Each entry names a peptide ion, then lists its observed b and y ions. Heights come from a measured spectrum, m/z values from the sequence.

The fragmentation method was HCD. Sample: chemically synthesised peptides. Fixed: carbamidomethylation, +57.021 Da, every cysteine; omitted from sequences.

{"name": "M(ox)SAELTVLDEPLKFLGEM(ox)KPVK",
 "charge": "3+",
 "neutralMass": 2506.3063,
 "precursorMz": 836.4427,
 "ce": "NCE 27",
 "peak_list": [[147.113,0.035,"y1"],[235.075,0.544,"b2"],[306.112,0.286,"b3"],[343.234,0.141,"y3"],[435.154,0.275,"b4"],[548.238,0.119,"b5"],[596.842,0.043,"y10^2+"],[618.364,0.029,"y5"],[649.286,0.065,"b6"],[701.910,0.095,"y12^2+"],[748.355,0.025,"b7"],[766.431,0.183,"y13^2+"],[795.908,0.032,"b14^2+"],[804.428,0.167,"y7"],[823.945,0.199,"y14^2+"],[880.487,0.464,"y15^2+"],[917.512,0.082,"y8"],[930.021,0.451,"y16^2+"],[980.545,1.000,"y17^2+"],[1037.087,0.652,"y18^2+"],[1064.581,0.111,"y9"],[1101.608,0.653,"y19^2+"],[1137.127,0.476,"y20^2+"],[1180.643,0.175,"y21^2+"],[1192.676,0.042,"y10"],[1402.813,0.087,"y12"]]}

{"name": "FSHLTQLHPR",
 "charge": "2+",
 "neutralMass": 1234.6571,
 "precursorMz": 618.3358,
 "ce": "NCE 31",
 "peak_list": [[175.119,0.130,"y1"],[272.172,0.416,"y2"],[372.167,0.509,"b3"],[409.231,0.206,"y3"],[485.251,0.133,"b4"],[501.286,0.879,"y8^2+"],[522.315,0.123,"y4"],[544.802,0.260,"y9^2+"],[586.298,0.090,"b5"],[650.373,0.176,"y5"],[714.357,0.037,"b6"],[751.421,1.000,"y6"],[827.441,0.116,"b7"],[864.505,0.679,"y7"],[964.500,0.087,"b8"],[1001.564,0.110,"y8"]]}

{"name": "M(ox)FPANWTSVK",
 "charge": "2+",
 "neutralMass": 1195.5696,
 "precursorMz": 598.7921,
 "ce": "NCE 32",
 "peak_list": [[147.113,0.075,"y1"],[246.181,0.030,"y2"],[295.111,0.132,"b2"],[333.213,0.063,"y3"],[392.164,0.020,"b3"],[434.261,0.102,"y4"],[451.740,0.220,"y8^2+"],[620.340,0.067,"y5"],[734.383,0.133,"y6"],[805.420,0.137,"y7"],[902.473,1.000,"y8"],[1049.542,0.045,"y9"]]}

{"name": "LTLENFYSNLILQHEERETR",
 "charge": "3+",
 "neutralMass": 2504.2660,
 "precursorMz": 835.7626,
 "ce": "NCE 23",
 "peak_list": [[175.119,0.055,"y1"],[215.139,0.375,"b2"],[457.266,0.192,"b4"],[571.309,0.053,"b5"],[718.377,0.111,"b6"],[769.408,0.060,"y12^2+"],[812.924,0.490,"y13^2+"],[819.396,0.047,"y6"],[894.455,0.979,"y14^2+"],[967.990,0.476,"y15^2+"],[968.472,0.438,"b8"],[1025.011,1.000,"y16^2+"],[1089.532,0.786,"y17^2+"],[1146.074,0.685,"y18^2+"],[1196.598,0.146,"y19^2+"]]}

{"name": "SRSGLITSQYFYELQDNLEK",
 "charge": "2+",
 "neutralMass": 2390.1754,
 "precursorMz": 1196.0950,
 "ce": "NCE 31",
 "peak_list": [[147.113,0.181,"y1"],[276.155,0.700,"y2"],[389.239,0.263,"y3"],[503.282,1.000,"y4"],[614.362,0.323,"b6"],[618.309,0.692,"y5"],[746.368,0.211,"y6"],[766.873,0.156,"b13^2+"],[859.452,0.594,"y7"],[930.500,0.618,"b9"],[988.495,0.230,"y8"],[1093.564,0.220,"b10"],[1151.558,0.197,"y9"],[1240.632,0.314,"b11"],[1403.695,0.273,"b12"],[1532.738,0.632,"b13"]]}

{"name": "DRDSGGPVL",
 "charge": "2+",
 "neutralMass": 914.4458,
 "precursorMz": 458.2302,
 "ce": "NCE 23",
 "peak_list": [[132.102,0.407,"y1"],[231.170,0.006,"y2"],[272.135,0.005,"b2"],[294.622,0.031,"b6^2+"],[328.223,0.043,"y3"],[343.149,0.995,"b7^2+"],[385.245,0.010,"y4"],[387.162,0.005,"b3"],[392.683,0.189,"b8^2+"],[442.266,0.002,"y5"],[474.194,0.012,"b4"],[531.216,0.027,"b5"],[588.237,1.000,"b6"],[685.290,0.015,"b7"],[784.358,0.701,"b8"]]}